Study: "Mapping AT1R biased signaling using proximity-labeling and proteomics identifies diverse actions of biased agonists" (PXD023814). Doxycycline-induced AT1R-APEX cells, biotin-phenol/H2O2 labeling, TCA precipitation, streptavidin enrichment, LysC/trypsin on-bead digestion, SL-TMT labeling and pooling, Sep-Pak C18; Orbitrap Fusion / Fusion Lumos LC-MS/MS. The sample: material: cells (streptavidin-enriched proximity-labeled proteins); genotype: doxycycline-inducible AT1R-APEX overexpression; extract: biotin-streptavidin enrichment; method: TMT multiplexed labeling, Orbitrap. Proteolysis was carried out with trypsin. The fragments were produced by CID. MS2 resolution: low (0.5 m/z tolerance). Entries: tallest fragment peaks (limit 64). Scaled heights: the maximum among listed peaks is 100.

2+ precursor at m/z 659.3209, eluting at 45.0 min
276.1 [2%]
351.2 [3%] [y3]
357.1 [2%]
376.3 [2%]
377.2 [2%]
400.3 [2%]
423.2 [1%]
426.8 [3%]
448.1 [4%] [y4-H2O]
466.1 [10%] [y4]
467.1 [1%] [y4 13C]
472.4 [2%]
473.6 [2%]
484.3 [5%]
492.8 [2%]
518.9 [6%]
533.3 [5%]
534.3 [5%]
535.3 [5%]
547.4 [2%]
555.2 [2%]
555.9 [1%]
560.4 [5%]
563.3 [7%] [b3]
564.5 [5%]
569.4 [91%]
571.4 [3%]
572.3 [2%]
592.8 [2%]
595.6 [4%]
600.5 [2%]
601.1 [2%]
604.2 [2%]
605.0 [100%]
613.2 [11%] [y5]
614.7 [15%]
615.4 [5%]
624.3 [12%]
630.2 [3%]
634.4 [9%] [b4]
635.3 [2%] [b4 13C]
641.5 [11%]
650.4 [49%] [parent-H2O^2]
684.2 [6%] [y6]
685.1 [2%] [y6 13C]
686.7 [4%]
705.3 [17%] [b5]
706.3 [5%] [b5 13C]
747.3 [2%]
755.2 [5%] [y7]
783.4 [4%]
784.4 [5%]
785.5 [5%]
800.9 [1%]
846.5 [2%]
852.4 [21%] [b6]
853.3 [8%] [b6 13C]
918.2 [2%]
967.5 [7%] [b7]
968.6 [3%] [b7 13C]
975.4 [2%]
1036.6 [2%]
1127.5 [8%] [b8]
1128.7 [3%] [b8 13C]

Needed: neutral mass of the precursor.
That works out to 1316.627 Da: (m/z − 1.00728) × 2.

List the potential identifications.
[+229.1629]-GLYAAFDC[+57.0215]TA [firm]

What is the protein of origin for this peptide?
Pyruvate carboxylase, mitochondrial (PC, P11498), residues 843 to 852.

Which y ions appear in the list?
y3, y4, y5, y6 and y7.

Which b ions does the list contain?
b3, b4, b5, b6, b7 and b8.